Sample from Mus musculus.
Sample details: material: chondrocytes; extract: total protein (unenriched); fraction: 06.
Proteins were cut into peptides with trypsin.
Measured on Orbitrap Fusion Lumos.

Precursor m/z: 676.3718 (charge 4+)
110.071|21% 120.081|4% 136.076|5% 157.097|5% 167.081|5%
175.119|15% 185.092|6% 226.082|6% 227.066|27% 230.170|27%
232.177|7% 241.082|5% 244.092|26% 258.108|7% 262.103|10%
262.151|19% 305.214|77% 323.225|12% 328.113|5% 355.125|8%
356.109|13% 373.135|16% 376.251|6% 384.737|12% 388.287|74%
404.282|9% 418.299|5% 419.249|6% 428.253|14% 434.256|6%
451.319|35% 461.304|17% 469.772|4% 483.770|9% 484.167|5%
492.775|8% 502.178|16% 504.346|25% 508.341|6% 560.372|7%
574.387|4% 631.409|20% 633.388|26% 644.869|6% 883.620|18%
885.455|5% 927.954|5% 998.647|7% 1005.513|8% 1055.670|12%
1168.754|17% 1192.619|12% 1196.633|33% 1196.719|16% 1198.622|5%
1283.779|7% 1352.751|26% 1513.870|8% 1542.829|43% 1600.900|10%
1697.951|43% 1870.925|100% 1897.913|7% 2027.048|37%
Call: [+42.0106]-SDQEAK[+304.2071]PSTEDLGDK[+304.2071]K[+304.2071]
Conf.: very high
Modified residues: acetylation on the N-terminus, a TMTpro tag on K6, a TMTpro tag on K15 and a TMTpro tag on K16
Monoisotopic mass: 2701.4592 Da
Error: -0.4 ppm
Explained intensity: 33%
Bond coverage: 11 of 15
Residues whose order the peaks leave open: S1-Q3, A5-K6, T9-E10
Assigned peaks: 305.21: whole tag, 1697.95: y(10), 451.32: y(1), 227.07: b(2)-H2O, 633.39: y(6)-H2O^2+, 883.62: y(2), 1168.75: y(5), 502.18: b(4), 373.14: b(3), 356.11: b(3)-NH3, 1055.67: y(4), 1600.90: y(9), 1005.51: b(6), 355.13: b(3)-H2O, 1513.87: y(8), 1283.78: y(6), 998.65: y(3), 484.17: b(4)-H2O